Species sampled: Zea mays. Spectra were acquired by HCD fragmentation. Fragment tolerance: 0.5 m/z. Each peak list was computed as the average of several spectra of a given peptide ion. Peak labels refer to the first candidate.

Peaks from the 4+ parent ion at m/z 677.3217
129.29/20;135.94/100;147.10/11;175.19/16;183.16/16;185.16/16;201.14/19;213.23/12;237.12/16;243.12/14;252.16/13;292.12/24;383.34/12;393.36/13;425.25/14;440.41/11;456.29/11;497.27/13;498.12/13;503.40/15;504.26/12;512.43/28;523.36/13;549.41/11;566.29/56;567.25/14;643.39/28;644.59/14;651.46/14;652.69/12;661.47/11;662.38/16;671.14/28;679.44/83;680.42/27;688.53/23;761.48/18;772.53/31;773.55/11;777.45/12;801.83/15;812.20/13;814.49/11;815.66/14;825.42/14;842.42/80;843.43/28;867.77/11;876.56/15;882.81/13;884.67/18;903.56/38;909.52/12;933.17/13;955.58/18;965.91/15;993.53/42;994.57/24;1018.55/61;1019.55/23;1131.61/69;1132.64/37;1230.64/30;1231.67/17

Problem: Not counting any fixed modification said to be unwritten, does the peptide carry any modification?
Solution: No modification to report.

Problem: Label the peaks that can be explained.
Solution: y1 = 175.19, y3++ = 213.23, b2 = 252.16, y3 = 425.25, y4 = 512.43, b5 = 566.29, b5 isotope = 567.25, y5 = 643.39, a6 = 651.46, b6-H2O = 661.47, b6-NH3 = 662.38, b6 = 679.44, b6 isotope = 680.42, y12++ = 761.48, y6 = 772.53, y6 isotope = 773.55, y13++ = 812.20, a7 = 814.49, b7-NH3 = 825.42, b7 = 842.42, b7 isotope = 843.43, y14++ = 876.56, y7 = 903.56, y15++ = 933.17, b8 = 955.58, y8 = 1018.55, y8 isotope = 1019.55, y9 = 1131.61, y9 isotope = 1132.64, y10 = 1230.64, y10 isotope = 1231.67

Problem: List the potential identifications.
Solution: HNQADLYLETYQVLDMEMSHLR
Probability: 99%

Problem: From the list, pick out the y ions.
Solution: y1, y3, y4, y5, y6, y7, y8, y9, y10, y12, y13, y14 and y15.

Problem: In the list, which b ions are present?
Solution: b2, b5, b6, b7 and b8.

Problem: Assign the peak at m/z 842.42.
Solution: Peak at m/z 842.42, assigned b7: the first 7 residues (HNQADLY), charge 1+.